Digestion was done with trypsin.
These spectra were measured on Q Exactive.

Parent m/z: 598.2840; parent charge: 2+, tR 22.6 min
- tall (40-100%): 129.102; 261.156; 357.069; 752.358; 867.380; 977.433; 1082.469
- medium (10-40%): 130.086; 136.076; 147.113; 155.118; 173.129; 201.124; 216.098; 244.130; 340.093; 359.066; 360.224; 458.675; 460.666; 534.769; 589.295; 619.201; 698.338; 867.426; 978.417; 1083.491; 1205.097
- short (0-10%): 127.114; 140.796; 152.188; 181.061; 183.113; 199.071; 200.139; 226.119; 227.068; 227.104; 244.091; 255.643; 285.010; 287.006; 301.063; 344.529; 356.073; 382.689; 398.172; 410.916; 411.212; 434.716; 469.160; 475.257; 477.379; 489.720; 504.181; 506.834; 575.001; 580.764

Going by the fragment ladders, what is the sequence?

The precursor ion at m/z 598.2840 carries charge 2+, so its neutral mass is 1194.553 Da.

The y series goes from the C-terminus, and its starting value is water plus a proton (19.018):
y1 147.113: +128.095 = K
y2 261.156: +114.043 = N
y3 360.224: +99.068 = V
y5 589.295: +229.071 = possibly D + N
y6 752.358: +163.063 = Y
y7 867.380: +115.022 = D
y9 1082.469: +215.089 = possibly N + T, or Q + S
Mass difference, last y ion to MH+: 113.09 = L/I

Combined: L<gap 215.089>DY<gap 229.071>VNK. These steps give only the mass of each gap. L = Leu or Ile.

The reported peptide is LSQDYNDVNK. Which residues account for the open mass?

215.089 = SQ (calculated 215.091)
229.071 = ND (calculated 229.070)
Total: 1194.552 Da calculated, 1194.553 Da from the precursor.

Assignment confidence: high
Labelled peaks: 147.113 = y(1) | 261.156 = y(2) | 360.224 = y(3) | 589.295 = y(5) | 752.358 = y(6) | 867.380 = y(7) | 1082.469 = y(9) | 201.124 = b(2) | 129.102 = y(1)-H2O | 130.086 = y(1)-NH3 | 244.130 = y(2)-NH3 | 977.433 = y(8)-H2O | 978.417 = y(8)-NH3 | 183.113 = b(2)-H2O | 173.129 = a(2) | 216.098 = internal SQ | 244.091 = internal QD | 136.076 = immonium Y